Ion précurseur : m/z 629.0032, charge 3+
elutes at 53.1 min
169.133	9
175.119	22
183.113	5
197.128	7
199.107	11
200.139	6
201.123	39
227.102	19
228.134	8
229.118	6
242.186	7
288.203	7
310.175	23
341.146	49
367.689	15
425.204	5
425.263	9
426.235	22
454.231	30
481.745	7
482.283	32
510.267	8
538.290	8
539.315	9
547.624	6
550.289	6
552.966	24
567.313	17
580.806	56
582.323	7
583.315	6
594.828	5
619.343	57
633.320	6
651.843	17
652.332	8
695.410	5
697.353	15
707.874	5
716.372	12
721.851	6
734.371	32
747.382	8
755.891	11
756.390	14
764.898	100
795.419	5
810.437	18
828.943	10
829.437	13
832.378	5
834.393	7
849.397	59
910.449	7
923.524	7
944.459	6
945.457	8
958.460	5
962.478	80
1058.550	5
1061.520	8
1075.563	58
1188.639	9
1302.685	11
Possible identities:
1. DLKPENILLDDHGHIR [99%]
Modifications: none
Precursor error: +1.3 ppm
Intensity explained: 78%
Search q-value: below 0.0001
Assigned peaks: 175.119 (y1), 199.107 (PE-CO internal), 200.139 (NI-CO internal), 201.123 (a2), 227.102 (PE internal), 228.134 (NI internal), 229.118 (b2), 242.186 (LK internal), 288.203 (y2), 310.175 (y5^2), 341.146 (PEN internal), 367.689 (y6^2), 425.204 (y7^2), 425.263 (y3), 454.231 (PENI internal), 481.745 (y8^2), 482.283 (y4), 510.267 (y13^3), 538.290 (y9^2), 552.966 (y14^3), 567.313 (b10-H2O^2), 583.315 (b5), 594.828 (y10^2), 619.343 (y5), 697.353 (b6), 716.372 (y12^2), 734.371 (y6), 755.891 (y13-H2O^2), 756.390 (y13-NH3^2), 764.898 (y13^2), 810.437 (b7), 828.943 (y14^2), 832.378 (y7-NH3), 849.397 (y7), 923.524 (b8), 945.457 (y8-NH3), 962.478 (y8), 1075.563 (y9), 1188.639 (y10), 1302.685 (y11)

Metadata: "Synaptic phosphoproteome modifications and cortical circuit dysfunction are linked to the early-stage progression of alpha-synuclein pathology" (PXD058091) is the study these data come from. This sample is of Mus musculus origin. Conditions of this sample: strain: C57; material: sensorimotor cortex homogenate; treatment: alpha-synuclein preformed fibrils; time: 3 months post-injection; extract: phosphopeptide enrichment (PolyMAC). Protease used: trypsin. Spectra were recorded on Orbitrap Fusion Lumos using HCD fragmentation.